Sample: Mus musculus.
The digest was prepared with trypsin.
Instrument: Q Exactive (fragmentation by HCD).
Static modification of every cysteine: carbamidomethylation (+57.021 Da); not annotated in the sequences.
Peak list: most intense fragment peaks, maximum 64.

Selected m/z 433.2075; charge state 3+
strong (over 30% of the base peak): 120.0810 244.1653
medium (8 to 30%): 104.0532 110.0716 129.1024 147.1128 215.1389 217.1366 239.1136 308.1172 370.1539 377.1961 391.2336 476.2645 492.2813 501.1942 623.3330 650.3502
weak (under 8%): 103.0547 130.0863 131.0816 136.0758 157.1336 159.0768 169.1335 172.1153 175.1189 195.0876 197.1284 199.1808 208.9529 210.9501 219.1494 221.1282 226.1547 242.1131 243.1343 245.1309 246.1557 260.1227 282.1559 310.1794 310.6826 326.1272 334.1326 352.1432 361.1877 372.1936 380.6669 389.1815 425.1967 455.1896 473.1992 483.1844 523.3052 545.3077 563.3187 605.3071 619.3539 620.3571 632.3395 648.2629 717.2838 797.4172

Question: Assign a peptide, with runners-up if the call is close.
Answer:
* HTMMFSATFPK (99%)

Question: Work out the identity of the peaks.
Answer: imm. F 120.0810 | y2 244.1653 | b2 239.1136 | b4 501.1942 | imm. H 110.0716 | b3 370.1539 | y6 650.3502 | imm. M 104.0532 | y4 492.2813 | y1-H2O 129.1024 | y3 391.2336 | y1 147.1128 | y2-H2O 226.1547 | y5 563.3187 | a4 473.1992 | internal SA-CO 131.0816 | y1-NH3 130.0863 | b4-H2O 483.1844 | internal SAT-H2O 242.1131 | b5 648.2629 | b3-H2O 352.1432 | internal SAT 260.1227 | internal SA 159.0768 | b6-H2O 717.2838 | y6-H2O 632.3395 | y7 797.4172 | y5-H2O 545.3077

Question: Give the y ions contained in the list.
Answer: y1, y2, y3, y4, y5, y6 and y7.

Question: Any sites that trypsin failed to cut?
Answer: The peptide contains none.

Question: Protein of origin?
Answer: Putative ATP-dependent RNA helicase Pl10 (D1Pas1, P16381), residues 376 to 386 (shared; other genes: 2).